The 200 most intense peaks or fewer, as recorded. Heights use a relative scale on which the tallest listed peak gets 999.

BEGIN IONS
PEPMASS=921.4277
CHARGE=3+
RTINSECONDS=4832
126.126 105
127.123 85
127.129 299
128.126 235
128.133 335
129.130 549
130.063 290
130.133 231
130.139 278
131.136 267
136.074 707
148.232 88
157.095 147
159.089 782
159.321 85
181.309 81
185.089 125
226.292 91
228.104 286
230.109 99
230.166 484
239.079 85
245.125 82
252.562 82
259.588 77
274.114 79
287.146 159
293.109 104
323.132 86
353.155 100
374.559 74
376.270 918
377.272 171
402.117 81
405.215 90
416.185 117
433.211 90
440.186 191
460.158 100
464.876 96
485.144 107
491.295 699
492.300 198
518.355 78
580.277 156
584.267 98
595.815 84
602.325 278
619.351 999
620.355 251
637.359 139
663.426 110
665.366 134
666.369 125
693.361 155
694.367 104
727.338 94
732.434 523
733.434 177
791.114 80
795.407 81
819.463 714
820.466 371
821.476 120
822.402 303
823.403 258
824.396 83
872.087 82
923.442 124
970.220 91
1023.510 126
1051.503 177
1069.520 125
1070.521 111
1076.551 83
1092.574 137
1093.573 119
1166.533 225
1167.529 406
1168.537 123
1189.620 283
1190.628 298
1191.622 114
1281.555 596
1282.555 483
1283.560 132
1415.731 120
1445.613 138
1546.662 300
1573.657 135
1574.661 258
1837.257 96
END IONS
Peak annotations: y3 at 619.351 | y1 at 376.270 | imm(W) at 159.089 | y5 at 819.463 | imm(Y) at 136.074 | y2 at 491.295 | b10 at 1281.555 | tag reporter at 129.130 | y4 at 732.434 | cleaved tag at 230.166 | b10 M+1 at 1282.555 | y5 M+1 at 820.466 | tag reporter at 128.133 | b6 at 822.402 | tag reporter at 127.129 | y8 M+1 at 1190.628 | y8 at 1189.620 | tag reporter at 130.139 | y3-NH3 at 602.325 | tag reporter at 131.136 | b6 M+1 at 823.403 | y3 M+1 at 620.355 | tag reporter at 128.126 | tag reporter at 130.133 | b9 at 1166.533 | y2 M+1 at 492.300 | b8 at 1051.503 | y4 M+1 at 733.434 | y1 M+1 at 377.272 | b2-NH3 at 287.146 | b4 at 580.277 | b5 at 693.361 | internal-PS-CO at 157.095 | y7 at 1092.574 | b12 at 1573.657 | a5 at 665.366 | b10 M+2 at 1283.560 | a8 at 1023.510 | internal-PS at 185.089 | b7 at 923.442 | y5 M+2 at 821.476 | y7 M+1 at 1093.573 | b3-NH3 at 416.185 | y8 M+2 at 1191.622 | tag reporter at 126.126 | internal-YE at 293.109 | b5 M+1 at 694.367 | internal-TQDD at 460.158 | internal-TQ at 230.109 | b3 at 433.211 | a3 at 405.215 | tag reporter at 127.123 | internal-SW at 274.114
Putative peptide: FREFLETQDDYEPSWSLQDK(+229.16), probability 99%
PTMs: a TMT 6/10/11-plex tag on K20
Formula: C122[13C]4H181N28[15N]O41
Calculated mass: 2761.3074 Da
Precursor mass error: -16.7 ppm
Matched intensity: 75%
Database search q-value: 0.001
Source protein: ADP-ribosylation factor GTPase-activating protein 1 (Arfgap1, Q9EPJ9)
Residues: 83-102
Measured neutral mass: 2761.261 Da
Residues whose order the peaks leave open: F1-E3, Y11-E12, S14-W15

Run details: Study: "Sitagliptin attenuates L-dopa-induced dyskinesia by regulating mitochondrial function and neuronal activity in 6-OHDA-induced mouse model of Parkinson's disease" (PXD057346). The origin of the sample is Mus musculus. For digestion, trypsin was used. Fragmentation was carried out by HCD, with Orbitrap Exploris 240 as the instrument.